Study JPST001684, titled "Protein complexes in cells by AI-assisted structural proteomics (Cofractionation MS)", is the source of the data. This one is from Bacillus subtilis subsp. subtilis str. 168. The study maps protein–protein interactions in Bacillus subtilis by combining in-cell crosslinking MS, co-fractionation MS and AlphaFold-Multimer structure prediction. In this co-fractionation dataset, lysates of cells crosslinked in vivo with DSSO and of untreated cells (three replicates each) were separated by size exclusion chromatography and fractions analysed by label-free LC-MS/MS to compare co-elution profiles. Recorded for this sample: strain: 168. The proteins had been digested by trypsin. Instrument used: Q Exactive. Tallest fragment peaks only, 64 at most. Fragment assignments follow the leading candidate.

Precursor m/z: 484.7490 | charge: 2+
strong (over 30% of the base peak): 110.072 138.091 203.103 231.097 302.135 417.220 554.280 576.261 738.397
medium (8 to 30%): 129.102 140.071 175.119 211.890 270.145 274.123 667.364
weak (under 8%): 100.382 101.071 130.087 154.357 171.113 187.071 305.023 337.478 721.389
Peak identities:
y1: 175.119
y4: 417.220
y5: 554.280
y6: 667.364
y7: 738.397
b2: 231.097
b3: 302.135
a2: 203.103
imm. H: 110.072
Sequence: TEAIHGNAR [99%]
Modifications: none; Share of listed intensity explained: 67%; Source protein: Aspartokinase 2 (lysC, P08495); Species: Bacillus subtilis; Order taken from the database: T1-E2, G6-A8